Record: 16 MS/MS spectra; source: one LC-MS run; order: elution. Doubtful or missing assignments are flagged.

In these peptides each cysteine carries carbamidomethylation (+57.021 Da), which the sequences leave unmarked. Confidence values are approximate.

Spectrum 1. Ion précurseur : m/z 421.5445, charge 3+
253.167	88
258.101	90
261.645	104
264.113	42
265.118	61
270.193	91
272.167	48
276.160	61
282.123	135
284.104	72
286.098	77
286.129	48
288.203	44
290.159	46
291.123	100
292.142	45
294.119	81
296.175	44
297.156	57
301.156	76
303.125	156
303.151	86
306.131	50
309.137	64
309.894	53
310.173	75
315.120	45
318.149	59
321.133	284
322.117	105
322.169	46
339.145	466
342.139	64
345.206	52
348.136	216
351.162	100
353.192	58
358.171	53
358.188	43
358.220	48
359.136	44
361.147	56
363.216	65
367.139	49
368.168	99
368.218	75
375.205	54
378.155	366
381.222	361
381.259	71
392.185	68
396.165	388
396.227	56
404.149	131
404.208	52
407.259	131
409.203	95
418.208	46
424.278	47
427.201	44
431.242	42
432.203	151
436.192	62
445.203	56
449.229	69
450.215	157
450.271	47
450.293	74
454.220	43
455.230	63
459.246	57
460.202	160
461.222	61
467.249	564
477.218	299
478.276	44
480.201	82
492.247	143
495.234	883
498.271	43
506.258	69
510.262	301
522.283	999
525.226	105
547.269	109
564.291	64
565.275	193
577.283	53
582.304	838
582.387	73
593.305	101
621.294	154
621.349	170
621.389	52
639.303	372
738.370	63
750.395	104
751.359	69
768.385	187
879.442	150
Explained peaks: y5 = 582.304; y6 = 768.385; b3 = 282.123; b4 = 396.165; b5 = 495.234; y3-H2O = 363.216; y5-H2O = 564.291; y5-NH3 = 565.275; y6-NH3 = 751.359; b3-H2O = 264.113; b4-H2O = 378.155; a4 = 368.168; int. HSN-H2O = 321.133; int. HSN = 339.145; int. WNSH = 525.226
What it could be:
1. GHSNVWNSHPK: moderate
Further peaks fit a co-eluting peptide: LRHDVEEYAK (3+), giving b2 = 270.193; y4 = 510.262; b4 = 522.283; b5 = 621.349; y5 = 639.303; y6 = 738.370; b6 = 750.395; b7 = 879.442

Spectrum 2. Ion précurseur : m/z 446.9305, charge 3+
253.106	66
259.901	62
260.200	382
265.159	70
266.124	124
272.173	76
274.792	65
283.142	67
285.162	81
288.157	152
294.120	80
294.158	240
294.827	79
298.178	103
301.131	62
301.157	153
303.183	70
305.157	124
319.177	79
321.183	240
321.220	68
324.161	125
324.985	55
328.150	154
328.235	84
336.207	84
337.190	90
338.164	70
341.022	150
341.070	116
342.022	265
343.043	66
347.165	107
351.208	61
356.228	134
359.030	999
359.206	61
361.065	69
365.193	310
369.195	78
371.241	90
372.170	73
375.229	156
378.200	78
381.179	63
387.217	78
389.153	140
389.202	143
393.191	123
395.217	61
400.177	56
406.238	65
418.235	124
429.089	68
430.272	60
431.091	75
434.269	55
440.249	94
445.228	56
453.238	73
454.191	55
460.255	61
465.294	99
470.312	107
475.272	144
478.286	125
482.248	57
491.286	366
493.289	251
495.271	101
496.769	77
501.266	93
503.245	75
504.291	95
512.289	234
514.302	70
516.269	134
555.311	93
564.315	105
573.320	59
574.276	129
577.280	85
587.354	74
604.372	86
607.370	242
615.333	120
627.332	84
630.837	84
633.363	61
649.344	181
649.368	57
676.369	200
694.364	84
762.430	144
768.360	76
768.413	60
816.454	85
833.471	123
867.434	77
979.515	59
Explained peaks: y2 = 260.200; y3 = 375.229; y4 = 512.289; y5 = 649.344; y6 = 762.430; y7 = 833.471; y7-NH3 = 816.454; y10-NH3++ = 555.311
What it could be:
1. VLVGHALHHDLK: strong

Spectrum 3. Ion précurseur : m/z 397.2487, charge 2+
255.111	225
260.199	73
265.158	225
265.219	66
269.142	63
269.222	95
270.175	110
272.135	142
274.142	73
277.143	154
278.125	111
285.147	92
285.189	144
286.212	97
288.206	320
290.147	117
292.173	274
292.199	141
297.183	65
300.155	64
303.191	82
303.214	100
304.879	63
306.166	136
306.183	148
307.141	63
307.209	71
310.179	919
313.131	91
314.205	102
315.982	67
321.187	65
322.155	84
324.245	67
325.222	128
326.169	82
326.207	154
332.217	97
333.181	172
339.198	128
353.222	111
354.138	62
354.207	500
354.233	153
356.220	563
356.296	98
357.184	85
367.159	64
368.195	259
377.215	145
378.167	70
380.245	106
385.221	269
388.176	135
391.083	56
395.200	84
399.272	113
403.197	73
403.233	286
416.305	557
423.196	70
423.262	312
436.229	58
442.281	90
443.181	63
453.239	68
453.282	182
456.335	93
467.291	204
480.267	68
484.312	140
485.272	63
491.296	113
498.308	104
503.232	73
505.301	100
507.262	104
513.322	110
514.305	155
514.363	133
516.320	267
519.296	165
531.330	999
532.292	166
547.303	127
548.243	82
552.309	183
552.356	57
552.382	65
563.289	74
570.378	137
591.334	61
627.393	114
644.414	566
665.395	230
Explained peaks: none
What it could be: no confident match

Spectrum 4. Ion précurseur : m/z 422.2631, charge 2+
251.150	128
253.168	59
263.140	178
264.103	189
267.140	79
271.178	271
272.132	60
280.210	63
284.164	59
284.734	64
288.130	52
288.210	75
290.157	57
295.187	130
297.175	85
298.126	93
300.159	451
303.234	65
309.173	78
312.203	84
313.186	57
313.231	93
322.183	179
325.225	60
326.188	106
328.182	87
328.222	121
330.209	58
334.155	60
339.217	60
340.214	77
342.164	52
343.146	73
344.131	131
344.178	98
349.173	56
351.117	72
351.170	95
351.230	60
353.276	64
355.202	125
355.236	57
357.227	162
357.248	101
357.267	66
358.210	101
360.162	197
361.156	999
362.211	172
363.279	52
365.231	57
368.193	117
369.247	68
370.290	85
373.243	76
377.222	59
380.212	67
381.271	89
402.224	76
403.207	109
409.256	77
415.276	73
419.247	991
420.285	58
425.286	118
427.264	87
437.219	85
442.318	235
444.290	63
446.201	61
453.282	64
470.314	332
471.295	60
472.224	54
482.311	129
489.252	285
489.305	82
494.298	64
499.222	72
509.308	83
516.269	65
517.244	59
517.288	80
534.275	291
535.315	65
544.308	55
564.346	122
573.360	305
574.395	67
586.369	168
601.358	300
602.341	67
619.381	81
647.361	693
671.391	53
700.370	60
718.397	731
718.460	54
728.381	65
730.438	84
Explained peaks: y2 = 264.103; y3 = 361.156; y4 = 489.252; y5 = 602.341; y6 = 730.438; y3-H2O = 343.146; y3-NH3 = 344.131; y4-NH3 = 472.224
What it could be:
1. LKIKPNM: moderate

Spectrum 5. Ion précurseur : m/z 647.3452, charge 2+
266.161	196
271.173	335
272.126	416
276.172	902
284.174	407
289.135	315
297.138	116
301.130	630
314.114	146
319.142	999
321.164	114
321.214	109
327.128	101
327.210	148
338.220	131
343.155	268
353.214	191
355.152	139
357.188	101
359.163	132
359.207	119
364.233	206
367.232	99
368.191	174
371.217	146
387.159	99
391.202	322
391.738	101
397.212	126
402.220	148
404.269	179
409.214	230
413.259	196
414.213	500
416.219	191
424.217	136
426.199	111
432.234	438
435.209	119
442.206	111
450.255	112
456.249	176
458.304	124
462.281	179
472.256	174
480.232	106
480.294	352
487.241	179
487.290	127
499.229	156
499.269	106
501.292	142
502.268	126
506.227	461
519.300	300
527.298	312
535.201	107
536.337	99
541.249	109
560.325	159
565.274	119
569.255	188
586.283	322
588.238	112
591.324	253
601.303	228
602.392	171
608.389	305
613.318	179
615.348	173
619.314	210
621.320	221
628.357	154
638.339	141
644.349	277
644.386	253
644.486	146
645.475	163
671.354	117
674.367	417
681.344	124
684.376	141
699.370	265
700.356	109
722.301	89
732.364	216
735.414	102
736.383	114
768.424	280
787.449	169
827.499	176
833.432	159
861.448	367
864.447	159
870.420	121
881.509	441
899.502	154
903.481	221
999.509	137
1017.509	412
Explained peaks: none
What it could be: none found
Part of the spectrum fits: INWLCKPVHK (2+), giving y2 = 284.174; b3 = 414.213; y4 = 480.294; b4 = 527.298; y5 = 608.389; y7 = 881.509

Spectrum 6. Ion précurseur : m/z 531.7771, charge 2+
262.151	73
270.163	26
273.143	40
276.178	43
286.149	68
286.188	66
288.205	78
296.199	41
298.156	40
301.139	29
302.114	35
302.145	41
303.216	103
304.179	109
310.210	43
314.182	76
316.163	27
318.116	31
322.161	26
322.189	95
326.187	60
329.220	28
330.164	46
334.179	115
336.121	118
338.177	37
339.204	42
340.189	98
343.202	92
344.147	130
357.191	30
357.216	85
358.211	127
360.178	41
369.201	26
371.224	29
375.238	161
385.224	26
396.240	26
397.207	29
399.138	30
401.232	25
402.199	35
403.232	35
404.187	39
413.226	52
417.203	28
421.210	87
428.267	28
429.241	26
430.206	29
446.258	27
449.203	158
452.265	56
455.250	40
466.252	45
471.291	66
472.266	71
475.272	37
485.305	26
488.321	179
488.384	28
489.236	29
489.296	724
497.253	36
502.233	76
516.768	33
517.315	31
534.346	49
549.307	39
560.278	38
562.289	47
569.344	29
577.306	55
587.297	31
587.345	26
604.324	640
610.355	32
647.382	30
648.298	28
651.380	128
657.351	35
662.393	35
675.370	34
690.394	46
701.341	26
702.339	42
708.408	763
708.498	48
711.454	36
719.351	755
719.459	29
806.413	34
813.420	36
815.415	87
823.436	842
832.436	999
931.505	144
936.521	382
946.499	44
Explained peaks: y2 = 303.216; y3 = 489.296; y4 = 604.324; y5 = 719.351; y5++ = 360.178; y6 = 832.436; y7 = 931.505; y7++ = 466.252; y2-NH3 = 286.188; y3-NH3 = 472.266; y4-NH3 = 587.297; y5-H2O = 701.341; y6-NH3 = 815.415; int. LDD = 344.147
What it could be:
1. MVLDDWKR: very strong

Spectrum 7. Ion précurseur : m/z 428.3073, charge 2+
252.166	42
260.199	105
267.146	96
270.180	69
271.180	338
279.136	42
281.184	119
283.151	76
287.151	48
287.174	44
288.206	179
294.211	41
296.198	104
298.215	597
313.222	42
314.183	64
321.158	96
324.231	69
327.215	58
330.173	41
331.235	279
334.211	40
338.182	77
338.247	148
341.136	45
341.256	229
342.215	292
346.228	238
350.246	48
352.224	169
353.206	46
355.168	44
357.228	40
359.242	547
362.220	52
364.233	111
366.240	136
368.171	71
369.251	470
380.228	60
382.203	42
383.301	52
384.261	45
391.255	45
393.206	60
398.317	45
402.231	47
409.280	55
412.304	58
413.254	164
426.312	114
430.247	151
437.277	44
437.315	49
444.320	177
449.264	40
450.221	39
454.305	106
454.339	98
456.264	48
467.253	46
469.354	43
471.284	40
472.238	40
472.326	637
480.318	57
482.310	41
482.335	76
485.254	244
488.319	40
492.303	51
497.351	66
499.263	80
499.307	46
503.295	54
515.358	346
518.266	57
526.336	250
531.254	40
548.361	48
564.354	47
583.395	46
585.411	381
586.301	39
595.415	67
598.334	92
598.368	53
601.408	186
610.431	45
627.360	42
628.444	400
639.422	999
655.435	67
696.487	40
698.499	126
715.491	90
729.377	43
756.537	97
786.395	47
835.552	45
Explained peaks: y2 = 260.199; y3 = 331.235; y4 = 444.320; y5 = 515.358; y6 = 628.444; y7 = 756.537; b3 = 341.256; y3-H2O = 313.222; y4-H2O = 426.312; b3-NH3 = 324.231
What it could be:
1. VKLALALK: strong

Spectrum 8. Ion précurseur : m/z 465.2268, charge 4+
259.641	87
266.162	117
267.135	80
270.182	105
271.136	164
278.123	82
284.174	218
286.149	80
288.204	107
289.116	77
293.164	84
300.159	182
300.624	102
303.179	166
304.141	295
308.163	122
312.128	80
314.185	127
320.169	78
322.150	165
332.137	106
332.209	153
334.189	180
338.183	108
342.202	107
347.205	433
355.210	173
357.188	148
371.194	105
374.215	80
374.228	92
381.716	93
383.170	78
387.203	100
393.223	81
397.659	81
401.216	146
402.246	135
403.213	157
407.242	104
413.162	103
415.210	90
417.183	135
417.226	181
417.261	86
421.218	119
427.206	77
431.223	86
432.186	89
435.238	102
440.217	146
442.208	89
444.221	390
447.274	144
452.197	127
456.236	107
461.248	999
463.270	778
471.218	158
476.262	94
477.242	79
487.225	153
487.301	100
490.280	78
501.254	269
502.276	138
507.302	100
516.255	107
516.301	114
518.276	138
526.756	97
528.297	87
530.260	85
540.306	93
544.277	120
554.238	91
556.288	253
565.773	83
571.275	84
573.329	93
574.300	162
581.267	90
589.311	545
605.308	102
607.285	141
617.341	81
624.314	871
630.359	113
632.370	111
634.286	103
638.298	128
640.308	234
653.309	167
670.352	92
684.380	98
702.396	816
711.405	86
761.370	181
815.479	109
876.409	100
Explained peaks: y3 = 347.205; y4 = 461.248; y5 = 624.314; y6 = 761.370; y7 = 876.409; y4-NH3 = 444.221; y5-NH3 = 607.285; y5-NH3++ = 304.141; y11-NH3++ = 638.298; int. VLG = 270.182; int. SPH = 322.150; int. PHV = 334.189; int. HVLG = 407.242; int. SPHV = 421.218; int. LSPH = 435.238; int. PHVL = 447.274
What it could be:
1. MLSPHVLGM[Oxidation]DHYNTAR: weak
2. M[Oxidation]LSPHVLGMDHYNTAR: very weak
The fragments leave the site open.

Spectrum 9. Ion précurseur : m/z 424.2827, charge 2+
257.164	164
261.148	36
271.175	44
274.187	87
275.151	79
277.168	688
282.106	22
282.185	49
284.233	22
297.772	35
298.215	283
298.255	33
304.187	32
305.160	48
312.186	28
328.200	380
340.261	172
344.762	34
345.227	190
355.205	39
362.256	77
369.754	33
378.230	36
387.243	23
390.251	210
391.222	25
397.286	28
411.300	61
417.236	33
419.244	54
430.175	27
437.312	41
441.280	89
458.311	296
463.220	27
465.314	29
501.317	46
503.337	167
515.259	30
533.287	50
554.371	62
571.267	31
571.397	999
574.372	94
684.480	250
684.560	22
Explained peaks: none
What it could be: not identified

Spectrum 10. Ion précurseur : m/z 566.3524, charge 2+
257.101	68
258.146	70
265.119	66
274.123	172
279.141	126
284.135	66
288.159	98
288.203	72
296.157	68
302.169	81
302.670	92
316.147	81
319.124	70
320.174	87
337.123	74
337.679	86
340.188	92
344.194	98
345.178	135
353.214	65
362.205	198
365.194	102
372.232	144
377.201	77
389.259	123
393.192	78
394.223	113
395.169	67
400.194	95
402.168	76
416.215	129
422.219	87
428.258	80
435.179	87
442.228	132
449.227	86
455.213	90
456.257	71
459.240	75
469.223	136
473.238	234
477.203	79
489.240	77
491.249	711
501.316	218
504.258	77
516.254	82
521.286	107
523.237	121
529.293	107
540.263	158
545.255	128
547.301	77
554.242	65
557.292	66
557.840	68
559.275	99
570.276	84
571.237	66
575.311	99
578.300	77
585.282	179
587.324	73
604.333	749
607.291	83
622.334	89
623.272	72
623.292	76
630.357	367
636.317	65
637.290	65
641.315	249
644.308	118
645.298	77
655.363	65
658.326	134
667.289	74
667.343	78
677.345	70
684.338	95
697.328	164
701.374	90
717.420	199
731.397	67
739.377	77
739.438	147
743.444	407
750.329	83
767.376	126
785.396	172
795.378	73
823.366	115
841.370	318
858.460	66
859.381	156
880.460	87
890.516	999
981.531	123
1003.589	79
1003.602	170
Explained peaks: none
What it could be: unassigned

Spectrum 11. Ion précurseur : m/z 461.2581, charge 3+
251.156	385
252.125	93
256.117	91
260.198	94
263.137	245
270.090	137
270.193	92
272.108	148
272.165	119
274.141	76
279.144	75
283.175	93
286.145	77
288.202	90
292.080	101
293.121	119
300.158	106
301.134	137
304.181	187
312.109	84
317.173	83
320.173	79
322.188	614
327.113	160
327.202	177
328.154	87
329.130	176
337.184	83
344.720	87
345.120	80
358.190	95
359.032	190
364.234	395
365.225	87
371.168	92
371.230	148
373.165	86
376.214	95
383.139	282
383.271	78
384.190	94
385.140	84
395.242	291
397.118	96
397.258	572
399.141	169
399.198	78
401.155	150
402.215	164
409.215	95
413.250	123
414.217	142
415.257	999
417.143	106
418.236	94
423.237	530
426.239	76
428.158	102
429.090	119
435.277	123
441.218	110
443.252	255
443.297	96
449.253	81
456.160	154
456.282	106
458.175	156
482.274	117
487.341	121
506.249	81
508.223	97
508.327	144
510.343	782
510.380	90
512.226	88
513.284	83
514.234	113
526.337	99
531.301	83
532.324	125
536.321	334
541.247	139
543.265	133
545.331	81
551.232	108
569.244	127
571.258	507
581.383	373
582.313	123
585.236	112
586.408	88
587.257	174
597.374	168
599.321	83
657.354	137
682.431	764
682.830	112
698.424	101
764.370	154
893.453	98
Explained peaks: none
What it could be: none found

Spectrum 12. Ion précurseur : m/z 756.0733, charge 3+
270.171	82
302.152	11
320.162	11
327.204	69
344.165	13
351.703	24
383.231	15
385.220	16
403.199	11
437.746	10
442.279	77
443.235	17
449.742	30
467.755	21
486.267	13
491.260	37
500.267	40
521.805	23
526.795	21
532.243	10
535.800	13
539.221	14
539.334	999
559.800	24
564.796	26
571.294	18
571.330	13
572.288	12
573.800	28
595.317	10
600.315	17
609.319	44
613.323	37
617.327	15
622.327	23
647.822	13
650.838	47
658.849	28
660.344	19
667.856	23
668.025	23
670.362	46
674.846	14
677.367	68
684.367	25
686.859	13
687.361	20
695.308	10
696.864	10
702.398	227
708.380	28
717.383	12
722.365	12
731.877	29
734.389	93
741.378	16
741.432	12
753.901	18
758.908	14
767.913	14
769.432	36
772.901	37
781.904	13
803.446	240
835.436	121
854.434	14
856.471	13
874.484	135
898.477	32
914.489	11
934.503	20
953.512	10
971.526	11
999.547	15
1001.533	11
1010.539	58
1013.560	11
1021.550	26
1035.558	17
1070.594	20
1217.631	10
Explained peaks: none
What it could be: no confident match

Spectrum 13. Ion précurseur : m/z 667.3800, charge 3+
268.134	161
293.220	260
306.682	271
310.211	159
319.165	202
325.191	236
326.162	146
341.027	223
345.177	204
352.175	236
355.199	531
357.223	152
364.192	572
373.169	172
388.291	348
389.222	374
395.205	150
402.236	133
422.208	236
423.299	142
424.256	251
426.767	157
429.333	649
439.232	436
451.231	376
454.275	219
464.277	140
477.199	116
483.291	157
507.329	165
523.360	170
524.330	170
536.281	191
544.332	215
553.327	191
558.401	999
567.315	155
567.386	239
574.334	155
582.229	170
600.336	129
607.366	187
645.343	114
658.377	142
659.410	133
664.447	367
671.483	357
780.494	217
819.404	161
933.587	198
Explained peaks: y3 = 388.291; y5 = 558.401; y6 = 671.483; y8 = 933.587; b3 = 364.192; int. PEK = 355.199; int. YSPE = 477.199
What it could be:
1. SLYSPEKVYDFIGLLKK: moderate

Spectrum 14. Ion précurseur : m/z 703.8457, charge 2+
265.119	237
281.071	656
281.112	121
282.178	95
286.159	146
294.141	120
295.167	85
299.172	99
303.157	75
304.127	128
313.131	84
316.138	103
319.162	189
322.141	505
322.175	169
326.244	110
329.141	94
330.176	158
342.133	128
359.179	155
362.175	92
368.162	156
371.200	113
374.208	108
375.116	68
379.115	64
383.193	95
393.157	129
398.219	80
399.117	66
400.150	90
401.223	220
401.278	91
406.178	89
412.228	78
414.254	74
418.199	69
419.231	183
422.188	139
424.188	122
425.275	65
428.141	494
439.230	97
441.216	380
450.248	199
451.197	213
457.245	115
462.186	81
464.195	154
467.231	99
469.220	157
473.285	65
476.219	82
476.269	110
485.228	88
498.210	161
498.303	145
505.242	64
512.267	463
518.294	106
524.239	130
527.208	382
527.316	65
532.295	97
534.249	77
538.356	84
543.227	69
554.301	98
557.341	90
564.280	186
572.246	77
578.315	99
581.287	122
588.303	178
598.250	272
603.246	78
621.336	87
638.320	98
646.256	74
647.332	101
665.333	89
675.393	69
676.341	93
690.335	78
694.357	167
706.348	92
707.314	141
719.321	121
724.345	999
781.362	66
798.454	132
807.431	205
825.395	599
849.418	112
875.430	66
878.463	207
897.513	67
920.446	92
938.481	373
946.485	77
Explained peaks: none
What it could be: not identified

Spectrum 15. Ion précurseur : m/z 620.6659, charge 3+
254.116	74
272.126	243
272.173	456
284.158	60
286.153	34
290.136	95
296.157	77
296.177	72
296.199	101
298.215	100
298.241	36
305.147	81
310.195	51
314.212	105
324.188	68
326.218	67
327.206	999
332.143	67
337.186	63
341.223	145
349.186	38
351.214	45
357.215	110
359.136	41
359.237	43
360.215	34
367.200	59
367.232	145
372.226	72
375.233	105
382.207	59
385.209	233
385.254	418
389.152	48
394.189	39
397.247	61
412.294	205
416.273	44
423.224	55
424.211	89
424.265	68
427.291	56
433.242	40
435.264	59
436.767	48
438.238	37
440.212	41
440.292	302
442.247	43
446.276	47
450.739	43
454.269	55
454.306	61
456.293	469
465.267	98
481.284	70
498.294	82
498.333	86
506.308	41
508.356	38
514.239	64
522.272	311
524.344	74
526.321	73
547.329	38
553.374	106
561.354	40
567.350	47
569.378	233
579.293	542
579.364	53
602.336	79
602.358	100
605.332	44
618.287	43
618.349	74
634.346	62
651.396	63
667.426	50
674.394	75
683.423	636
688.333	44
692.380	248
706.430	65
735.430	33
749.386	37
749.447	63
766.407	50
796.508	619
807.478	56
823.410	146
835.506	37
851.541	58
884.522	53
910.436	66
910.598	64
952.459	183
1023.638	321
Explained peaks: y4 = 522.272; y5 = 579.293; y6 = 692.380; y7 = 823.410; y8 = 952.459; b3 = 290.136; b3-H2O = 272.126; b4-H2O = 385.209; b5-H2O = 498.294
What it could be:
1. TTSILALAHEMLGPSYR: strong

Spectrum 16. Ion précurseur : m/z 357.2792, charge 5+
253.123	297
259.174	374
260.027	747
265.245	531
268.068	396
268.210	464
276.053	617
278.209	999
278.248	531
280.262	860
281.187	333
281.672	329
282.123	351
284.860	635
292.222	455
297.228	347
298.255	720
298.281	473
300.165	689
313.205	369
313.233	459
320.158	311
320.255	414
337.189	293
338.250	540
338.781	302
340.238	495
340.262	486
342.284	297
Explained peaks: none
What it could be: no confident match

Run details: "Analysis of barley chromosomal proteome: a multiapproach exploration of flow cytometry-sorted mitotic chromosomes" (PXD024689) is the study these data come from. The sample was taken from Hordeum vulgare. The study characterises the proteome of barley mitotic metaphase chromosomes purified by flow cytometric sorting, testing several nuclease-assisted protein extraction and peptide fractionation protocols. Enrichment of chromosomal proteins was assessed against the original root-tip homogenate and the chromosome-depleted fraction. The sample: strain: Morex. Digestion was done with trypsin. The data come from maXis.